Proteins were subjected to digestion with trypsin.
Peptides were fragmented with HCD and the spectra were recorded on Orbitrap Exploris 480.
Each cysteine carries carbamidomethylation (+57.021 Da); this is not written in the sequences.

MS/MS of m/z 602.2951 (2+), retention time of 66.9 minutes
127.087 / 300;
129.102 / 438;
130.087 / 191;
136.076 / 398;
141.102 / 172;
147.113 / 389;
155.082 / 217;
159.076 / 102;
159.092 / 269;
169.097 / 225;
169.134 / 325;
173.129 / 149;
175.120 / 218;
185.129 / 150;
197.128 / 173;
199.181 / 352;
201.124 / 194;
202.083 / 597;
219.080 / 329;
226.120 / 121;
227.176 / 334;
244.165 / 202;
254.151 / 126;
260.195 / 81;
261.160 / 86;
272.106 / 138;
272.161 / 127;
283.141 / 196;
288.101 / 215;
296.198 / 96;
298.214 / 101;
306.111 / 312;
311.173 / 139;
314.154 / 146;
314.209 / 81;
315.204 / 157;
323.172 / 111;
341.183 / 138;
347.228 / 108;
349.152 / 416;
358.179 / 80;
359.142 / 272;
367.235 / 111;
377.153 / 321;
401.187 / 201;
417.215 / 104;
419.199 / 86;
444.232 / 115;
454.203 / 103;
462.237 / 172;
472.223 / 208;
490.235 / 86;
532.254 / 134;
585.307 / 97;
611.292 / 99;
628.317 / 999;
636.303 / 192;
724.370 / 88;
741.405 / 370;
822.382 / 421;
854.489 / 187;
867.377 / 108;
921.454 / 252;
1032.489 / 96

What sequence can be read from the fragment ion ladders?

Neutral mass 1202.576 Da (precursor m/z 602.2951, 2+).

y fragments, read from the C-terminus, starting with one water and one proton (19.018):
y1 147.113: +128.095 = K
y2 260.195: +113.082 = L/I
y3 347.228: +87.033 = S
y5 636.303: +289.075 = a gap, perhaps C(+57.02) + E
y6 822.382: +186.079 = W
y7 921.454: +99.072 = V
From the last y ion up to MH+: 282.13 = a stretch that the mass alone does not identify

Reading the b ions from the N-terminus, with a proton (1.007) as the start:
b2 155.082: +154.075 = a gap, perhaps G + P
b3 283.141: +128.059 = Q

Partial sequence: (154.075 Da)QVW(289.075 Da)SLK. Leu and Ile weigh the same, so both are written L.

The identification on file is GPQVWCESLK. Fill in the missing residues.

Gap 154.075 -> GP (154.074)
Gap 289.075 -> C(+57.02)E (289.073)
Calculated mass 1202.575 Da; observed 1202.576 Da.

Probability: 0.99
Fragment ions: 127.09 a2, 129.10 y1-H2O, 130.09 y1-NH3, 147.11 y1, 155.08 b2, 159.09 W immonium, 260.20 y2, 283.14 b3, 347.23 y3, 636.30 y5, 822.38 y6, 921.45 y7, 1032.49 y8-NH3